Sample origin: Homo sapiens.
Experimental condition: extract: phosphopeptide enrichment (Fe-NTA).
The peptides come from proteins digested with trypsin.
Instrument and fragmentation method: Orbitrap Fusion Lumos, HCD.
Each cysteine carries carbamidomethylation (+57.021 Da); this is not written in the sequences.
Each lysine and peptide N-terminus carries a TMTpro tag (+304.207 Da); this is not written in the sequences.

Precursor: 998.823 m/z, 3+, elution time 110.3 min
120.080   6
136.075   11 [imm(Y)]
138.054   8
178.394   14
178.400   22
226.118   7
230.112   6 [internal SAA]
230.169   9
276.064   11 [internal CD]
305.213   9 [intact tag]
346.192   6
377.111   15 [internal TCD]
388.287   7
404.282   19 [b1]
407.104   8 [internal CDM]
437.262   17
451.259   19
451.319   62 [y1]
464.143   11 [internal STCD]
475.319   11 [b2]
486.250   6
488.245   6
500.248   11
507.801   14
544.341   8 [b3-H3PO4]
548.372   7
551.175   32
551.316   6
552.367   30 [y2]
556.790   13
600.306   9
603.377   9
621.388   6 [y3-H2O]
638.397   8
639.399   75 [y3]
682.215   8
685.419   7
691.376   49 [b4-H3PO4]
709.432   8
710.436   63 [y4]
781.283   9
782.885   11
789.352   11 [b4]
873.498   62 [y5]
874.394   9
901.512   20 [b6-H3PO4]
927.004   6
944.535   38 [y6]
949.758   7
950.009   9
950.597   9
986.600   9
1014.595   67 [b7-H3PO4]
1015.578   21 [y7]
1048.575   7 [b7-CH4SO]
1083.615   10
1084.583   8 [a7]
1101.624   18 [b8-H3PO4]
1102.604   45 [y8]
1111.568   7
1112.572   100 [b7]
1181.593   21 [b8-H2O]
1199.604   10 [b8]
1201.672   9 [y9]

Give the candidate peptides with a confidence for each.
VAS(+79.97)M(+15.99)PLISSTCDMVSAAYASTK
Match confidence: firm
Could also be: none close

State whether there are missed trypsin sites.
Missed sites: 0.